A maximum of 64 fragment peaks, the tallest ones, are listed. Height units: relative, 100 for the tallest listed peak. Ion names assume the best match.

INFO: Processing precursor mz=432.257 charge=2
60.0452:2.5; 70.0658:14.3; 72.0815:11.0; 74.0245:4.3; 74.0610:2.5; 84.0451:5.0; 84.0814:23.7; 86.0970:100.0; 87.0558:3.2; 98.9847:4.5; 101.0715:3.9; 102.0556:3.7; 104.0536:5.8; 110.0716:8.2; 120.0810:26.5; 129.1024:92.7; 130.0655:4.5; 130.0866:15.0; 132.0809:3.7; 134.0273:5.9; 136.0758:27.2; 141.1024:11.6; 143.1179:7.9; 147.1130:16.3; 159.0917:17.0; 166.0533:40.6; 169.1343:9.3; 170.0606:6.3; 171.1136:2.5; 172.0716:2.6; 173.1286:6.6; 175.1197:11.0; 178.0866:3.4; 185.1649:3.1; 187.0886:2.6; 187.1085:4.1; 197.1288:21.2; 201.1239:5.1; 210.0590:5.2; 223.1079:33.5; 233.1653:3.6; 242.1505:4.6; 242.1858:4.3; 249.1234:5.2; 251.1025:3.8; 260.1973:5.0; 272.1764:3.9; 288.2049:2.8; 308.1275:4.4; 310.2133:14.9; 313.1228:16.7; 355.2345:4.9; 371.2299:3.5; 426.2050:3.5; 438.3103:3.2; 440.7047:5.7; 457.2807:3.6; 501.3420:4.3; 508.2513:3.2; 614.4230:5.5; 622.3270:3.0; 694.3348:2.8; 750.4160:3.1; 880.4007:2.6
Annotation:
166.0533,y1
426.2050,y3
622.3270,y5
242.1858,b2
438.3103,b4
102.0556,y1-64
310.2133,int IVP
457.2807,int IVPF
70.0658,P immonium
72.0815,V immonium
84.0814,K-17 immonium
86.0970,L/I immonium
104.0536,M immonium
120.0810,F immonium
Ranked matches:
- KIVPFIM[Oxidation]	35%
- ISKQM[Oxidation]LK	30%
The fragments do not clearly separate these candidates.
Measured neutral mass: 862.499 Da

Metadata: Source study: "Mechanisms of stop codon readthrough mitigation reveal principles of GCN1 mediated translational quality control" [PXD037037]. The study's record names Caenorhabditis elegans and Homo sapiens. Digestion enzyme: trypsin. How were the spectra acquired? On Q Exactive HF, using HCD.